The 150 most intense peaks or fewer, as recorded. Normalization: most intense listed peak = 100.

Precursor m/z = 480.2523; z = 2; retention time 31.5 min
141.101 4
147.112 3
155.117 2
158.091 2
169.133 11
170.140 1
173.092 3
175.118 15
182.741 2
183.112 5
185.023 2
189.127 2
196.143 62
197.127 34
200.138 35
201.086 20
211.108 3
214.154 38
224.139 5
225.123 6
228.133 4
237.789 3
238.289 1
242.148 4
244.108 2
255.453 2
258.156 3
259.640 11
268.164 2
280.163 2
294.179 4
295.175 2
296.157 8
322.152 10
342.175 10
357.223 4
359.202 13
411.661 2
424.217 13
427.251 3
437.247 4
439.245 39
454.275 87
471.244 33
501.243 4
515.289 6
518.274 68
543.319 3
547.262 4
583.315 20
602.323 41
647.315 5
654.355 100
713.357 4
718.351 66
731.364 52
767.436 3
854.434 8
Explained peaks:
175.118: y1
322.152: y2
518.274: y4
259.640: y4(2+)
647.315: y5
718.351: y6
242.148: b2
158.091: y1-NH3
258.156: y2-CH4SO
357.223: y3-CH4SO
454.275: y4-CH4SO
501.243: y4-NH3
583.315: y5-CH4SO
654.355: y6-CH4SO
767.436: y7-CH4SO
224.139: b2-H2O
225.123: b2-NH3
295.175: b3-H2O
296.157: b3-NH3
424.217: b4-H2O
214.154: a2
471.244: precursor-H2O(2+)
Best hit: QIAEPVM[+15.9949]R
Match confidence: very high, 99%
Monoisotopic mass: 958.4906 Da
Precursor error: -0.6 ppm
Matched intensity: 56%
Cleavages seen: 5 of 7
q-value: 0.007
Order not fixed by the main ion series: Q1-I2, P5-V6

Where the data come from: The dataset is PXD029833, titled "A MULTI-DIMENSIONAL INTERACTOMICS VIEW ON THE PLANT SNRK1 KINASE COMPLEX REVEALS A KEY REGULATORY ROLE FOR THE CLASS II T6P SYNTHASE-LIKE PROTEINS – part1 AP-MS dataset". Organism(s): Arabidopsis thaliana. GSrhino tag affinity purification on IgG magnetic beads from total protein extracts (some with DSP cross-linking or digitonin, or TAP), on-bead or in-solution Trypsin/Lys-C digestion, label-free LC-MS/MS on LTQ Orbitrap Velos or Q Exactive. Protease: trypsin.